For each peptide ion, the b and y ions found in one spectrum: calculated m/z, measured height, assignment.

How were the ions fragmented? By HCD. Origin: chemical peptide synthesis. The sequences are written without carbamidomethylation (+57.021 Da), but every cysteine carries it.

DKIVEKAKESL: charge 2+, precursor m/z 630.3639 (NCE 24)
<pre>
> 132.1019   7 (y1)
> 219.1339   28 (y2)
> 244.1292   66 (b2)
> 348.1765   14 (y3)
> 357.2133   62 (b3)
> 456.2816   27 (b4)
> 456.7793   9 (b8²⁺)
> 476.2715   16 (y4)
> 508.8029   29 (y9²⁺)
> 521.3006   56 (b9²⁺)
> 547.3086   24 (y5)
> 564.8166   73 (b10²⁺)
> 572.8505   81 (y10²⁺)
> 585.3243   17 (b5)
> 675.4036   31 (y6)
> 713.4192   13 (b6)
> 784.4564   9 (b7)
> 804.4462   47 (y7)
> 903.5146   100 (y8)
> 912.5513   29 (b8)
> 1016.5986   56 (y9)
> 1041.5939   11 (b9)
</pre>

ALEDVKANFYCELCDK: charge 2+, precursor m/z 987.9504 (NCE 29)
<pre>
> 147.1128   20 (y1)
> 185.1284   37 (b2)
> 262.1397   23 (y2)
> 314.1711   15 (b3)
> 422.1704   43 (y3)
> 429.1980   78 (b4)
> 528.2664   30 (b5)
> 535.2545   36 (y4)
> 660.2734   10 (y10²⁺)
> 664.2971   14 (y5)
> 724.3209   41 (y11²⁺)
> 727.3985   41 (b7)
> 773.8550   43 (y12²⁺)
> 824.3277   38 (y6)
> 831.3685   29 (y13²⁺)
> 841.4414   12 (b8)
> 895.8898   26 (y14²⁺)
> 952.4319   17 (y15²⁺)
> 1134.4595   34 (y8)
> 1151.5731   11 (b10)
> 1248.5023   64 (y9)
> 1319.5394   100 (y10)
> 1447.6344   70 (y11)
> 1661.7299   13 (y13)
</pre>

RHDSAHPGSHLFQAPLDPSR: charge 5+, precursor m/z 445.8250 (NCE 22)
<pre>
> 175.1190   2 (y1)
> 180.1055   15 (y3²⁺)
> 205.1008   1 (b3²⁺)
> 237.6190   3 (y4²⁺)
> 262.1510   4 (y2)
> 342.6874   3 (y6²⁺)
> 352.6648   2 (b6²⁺)
> 359.2037   50 (y3)
> 361.5007   1 (b10³⁺)
> 378.2060   1 (y7²⁺)
> 399.1954   1 (b11³⁺)
> 409.1942   1 (b3)
> 448.2182   3 (b12³⁺)
> 474.2307   17 (y4)
> 490.9044   40 (b13³⁺)
> 514.5834   100 (b14³⁺)
> 541.7474   3 (b10²⁺)
> 546.9343   5 (b15³⁺)
> 567.2634   1 (b5)
> 584.6290   2 (b16³⁺)
> 587.3148   3 (y5)
> 598.2894   3 (b11²⁺)
> 622.9713   3 (b17³⁺)
> 671.8236   3 (b12²⁺)
> 684.3569   1 (y12²⁺)
> 684.3675   1 (y6)
> 704.3223   1 (b6)
> 735.8529   3 (b13²⁺)
> 771.3715   7 (b14²⁺)
</pre>

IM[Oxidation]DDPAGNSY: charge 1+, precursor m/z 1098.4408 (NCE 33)
<pre>
> 182.0812   2 (y1)
> 261.1267   28 (b2)
> 269.1132   10 (y2)
> 376.1537   17 (b3)
> 383.1561   3 (y3)
> 440.1776   3 (y4)
> 491.1806   66 (b4)
> 511.2147   4 (y5)
> 588.2334   9 (b5)
> 608.2675   100 (y6)
> 659.2705   19 (b6)
> 716.2920   13 (b7)
> 723.2944   5 (y7)
> 830.3349   8 (b8)
> 917.3669   3 (b9)
</pre>

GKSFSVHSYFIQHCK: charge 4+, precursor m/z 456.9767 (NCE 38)
<pre>
> 147.1128   100 (y1)
> 186.1237   46 (b2)
> 307.1435   89 (y2)
> 372.1954   19 (b7²⁺)
> 415.7114   14 (b8²⁺)
> 444.2024   70 (y3)
> 572.2609   20 (y4)
> 610.2875   20 (y9²⁺)
> 685.3450   22 (y5)
> 703.3377   14 (y11²⁺)
> 830.4155   14 (b8)
> 832.4134   25 (y6)
> 1082.5088   14 (y8)
</pre>

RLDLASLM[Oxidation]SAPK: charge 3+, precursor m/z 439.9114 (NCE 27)
<pre>
> 147.1128   6 (y1)
> 193.1133   1 (b3²⁺)
> 244.1656   47 (y2)
> 249.6554   1 (b4²⁺)
> 270.1924   2 (b2)
> 275.1387   5 (y5²⁺)
> 285.1739   3 (b5²⁺)
> 315.2027   8 (y3)
> 328.6899   4 (b6²⁺)
> 331.6807   11 (y6²⁺)
> 375.1967   7 (y7²⁺)
> 385.2194   55 (b3)
> 402.2347   34 (y4)
> 410.7153   1 (y8²⁺)
> 458.7497   3 (b8²⁺)
> 467.2573   1 (y9²⁺)
> 498.3035   100 (b4)
> 502.2657   1 (b9²⁺)
> 549.2701   62 (y5)
> 569.3406   52 (b5)
> 656.3726   42 (b6)
> 662.3542   19 (y6)
> 749.3862   42 (y7)
> 769.4567   15 (b7)
> 820.4233   3 (y8)
> 916.4921   1 (b8)
> 1003.5241   1 (b9)
> 1074.5612   1 (b10)
</pre>

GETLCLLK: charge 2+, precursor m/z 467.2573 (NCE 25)
<pre>
> 147.1128   17 (y1)
> 187.0713   41 (b2)
> 260.1969   9 (y2)
> 288.1190   12 (b3)
> 323.7014   2 (y5²⁺)
> 373.2809   7 (y3)
> 374.2253   15 (y6²⁺)
> 401.2031   1 (b4)
> 438.7466   1 (y7²⁺)
> 533.3116   35 (y4)
> 561.2337   1 (b5)
> 646.3956   32 (y5)
> 674.3178   1 (b6)
> 747.4433   100 (y6)
> 787.4019   1 (b7)
</pre>